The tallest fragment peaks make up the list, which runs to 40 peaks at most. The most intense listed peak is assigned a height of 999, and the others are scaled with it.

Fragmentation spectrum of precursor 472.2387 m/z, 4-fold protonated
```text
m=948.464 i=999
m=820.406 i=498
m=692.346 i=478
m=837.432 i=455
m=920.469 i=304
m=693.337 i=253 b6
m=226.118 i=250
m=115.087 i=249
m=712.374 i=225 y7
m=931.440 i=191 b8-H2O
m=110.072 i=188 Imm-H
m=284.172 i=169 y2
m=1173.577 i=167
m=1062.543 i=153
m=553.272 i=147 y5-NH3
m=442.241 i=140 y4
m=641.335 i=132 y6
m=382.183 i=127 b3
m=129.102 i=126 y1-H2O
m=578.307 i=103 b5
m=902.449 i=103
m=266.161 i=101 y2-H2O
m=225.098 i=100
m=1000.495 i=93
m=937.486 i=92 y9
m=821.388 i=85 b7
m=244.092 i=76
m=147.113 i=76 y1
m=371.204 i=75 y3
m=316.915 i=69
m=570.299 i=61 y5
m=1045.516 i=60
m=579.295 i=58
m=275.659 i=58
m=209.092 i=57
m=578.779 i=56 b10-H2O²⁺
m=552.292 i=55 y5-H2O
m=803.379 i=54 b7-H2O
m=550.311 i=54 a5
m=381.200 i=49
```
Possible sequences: {"(-17.03)-QNRPVDQQPQAAQASHK": 0.99}
Modified residues: cyclisation to pyroglutamate on the N-terminus
Monoisotopic mass: 1884.9191 Da
Error: +3.5 ppm
Matched intensity: 37%
Bonds covered: 12 of 16
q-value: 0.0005
Measured neutral mass: 1884.926 Da
Residues whose order the peaks leave open: Q1-R3, P4-V5, P9-Q10

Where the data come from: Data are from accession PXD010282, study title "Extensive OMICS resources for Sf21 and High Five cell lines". Organisms in this study: Spodoptera frugiperda and Trichoplusia ni. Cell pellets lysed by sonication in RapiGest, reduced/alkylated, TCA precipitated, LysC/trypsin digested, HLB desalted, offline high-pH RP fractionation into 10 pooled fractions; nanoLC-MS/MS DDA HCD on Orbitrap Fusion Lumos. Peptides were generated by digestion with trypsin. The software merged each recognised isotope cluster into one peak at charge 1.